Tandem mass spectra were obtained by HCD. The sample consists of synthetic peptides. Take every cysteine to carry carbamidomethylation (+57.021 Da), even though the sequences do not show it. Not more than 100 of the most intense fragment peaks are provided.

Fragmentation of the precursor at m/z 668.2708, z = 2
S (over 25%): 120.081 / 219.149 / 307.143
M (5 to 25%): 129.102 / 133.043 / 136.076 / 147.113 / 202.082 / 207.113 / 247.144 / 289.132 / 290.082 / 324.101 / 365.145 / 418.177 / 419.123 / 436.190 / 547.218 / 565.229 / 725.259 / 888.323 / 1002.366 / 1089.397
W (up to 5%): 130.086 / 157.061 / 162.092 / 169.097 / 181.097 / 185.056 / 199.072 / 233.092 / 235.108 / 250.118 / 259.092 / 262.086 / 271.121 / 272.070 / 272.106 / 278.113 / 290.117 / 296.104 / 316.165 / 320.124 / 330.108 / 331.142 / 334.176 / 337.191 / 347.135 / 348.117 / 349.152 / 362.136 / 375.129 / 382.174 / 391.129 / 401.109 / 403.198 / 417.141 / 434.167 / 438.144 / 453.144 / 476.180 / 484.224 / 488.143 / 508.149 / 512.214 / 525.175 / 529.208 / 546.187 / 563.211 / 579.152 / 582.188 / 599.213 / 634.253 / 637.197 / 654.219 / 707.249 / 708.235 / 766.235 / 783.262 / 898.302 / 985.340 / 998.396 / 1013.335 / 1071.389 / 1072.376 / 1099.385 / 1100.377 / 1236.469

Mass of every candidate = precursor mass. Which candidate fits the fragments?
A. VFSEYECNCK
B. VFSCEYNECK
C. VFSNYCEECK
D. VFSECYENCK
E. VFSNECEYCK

The answer is C. Matched b and y ions per candidate: 7 for A, 8 for B, 11 for C, 7 for D and 8 for E.

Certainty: 99%
Interpreted peaks: 120.081 = immonium F, 129.102 = y1-H2O, 130.086 = y1-NH3, 133.043 = immonium C(cam), 136.076 = immonium Y, 147.113 = y1, 202.082 = int(SN), 207.113 = int(FS-CO), 219.149 = a2, 235.108 = int(FS), 247.144 = b2, 250.118 = int(NY-CO), 259.092 = int(EE), 262.086 = int(CE-CO), 272.070 = int(CE-H2O), 278.113 = int(NY), 289.132 = y2-H2O, 290.082 = int(CE), 290.117 = y2-NH3, 296.104 = int(YC-CO), 307.143 = y2, 316.165 = b3-H2O, 324.101 = int(YC), 331.142 = int(FSN-H2O), 334.176 = b3, 347.135 = int(SNY-H2O), 349.152 = int(FSN), 365.145 = int(SNY), 418.177 = y3-H2O, 419.123 = int(CEE), 436.190 = y3, 438.144 = int(NYC), 453.144 = int(YCE), 512.214 = int(FSNY), 525.175 = int(SNYC), 547.218 = y4-H2O, 565.229 = y4, 579.152 = int(CEEC), 582.188 = int(YCEE), 707.249 = y5-H2O, 708.235 = y5-NH3, 725.259 = y5, 888.323 = y6, 985.340 = y7-NH3, 1002.366 = y7, 1071.389 = y8-H2O, 1072.376 = y8-NH3, 1089.397 = y8, 1236.469 = y9